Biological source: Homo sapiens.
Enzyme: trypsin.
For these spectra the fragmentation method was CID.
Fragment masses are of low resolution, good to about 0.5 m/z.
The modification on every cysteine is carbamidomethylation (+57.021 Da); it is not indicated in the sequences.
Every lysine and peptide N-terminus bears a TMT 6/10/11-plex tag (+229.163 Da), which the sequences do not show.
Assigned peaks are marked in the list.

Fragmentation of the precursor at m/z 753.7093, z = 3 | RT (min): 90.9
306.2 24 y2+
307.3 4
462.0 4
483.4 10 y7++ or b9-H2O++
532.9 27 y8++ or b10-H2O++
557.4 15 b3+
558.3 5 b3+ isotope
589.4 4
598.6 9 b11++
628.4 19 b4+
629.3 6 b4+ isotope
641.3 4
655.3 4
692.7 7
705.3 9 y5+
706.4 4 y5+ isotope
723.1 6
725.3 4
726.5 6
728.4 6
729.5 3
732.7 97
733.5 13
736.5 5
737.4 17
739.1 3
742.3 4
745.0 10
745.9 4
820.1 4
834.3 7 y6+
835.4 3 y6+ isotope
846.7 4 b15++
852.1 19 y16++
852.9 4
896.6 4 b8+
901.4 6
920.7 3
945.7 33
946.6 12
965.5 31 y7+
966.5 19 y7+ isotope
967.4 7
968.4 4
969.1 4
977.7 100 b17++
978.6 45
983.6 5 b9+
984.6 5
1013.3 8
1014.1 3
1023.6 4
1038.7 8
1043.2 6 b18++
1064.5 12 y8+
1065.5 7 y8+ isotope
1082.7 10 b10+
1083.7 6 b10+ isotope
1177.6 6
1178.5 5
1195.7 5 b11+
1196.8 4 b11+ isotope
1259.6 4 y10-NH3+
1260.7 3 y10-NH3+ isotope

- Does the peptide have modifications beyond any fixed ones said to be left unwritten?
  Yes (oxidation on M16).

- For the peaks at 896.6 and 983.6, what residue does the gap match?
  Measured gap 87.0 versus residue mass 87.0: a match to serine (S).

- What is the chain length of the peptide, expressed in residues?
  A total of 19 residues.

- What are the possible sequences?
  VLDAPGGGSVLVMEHM[+15.9949]DMR, fairly confident

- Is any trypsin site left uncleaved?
  Zero.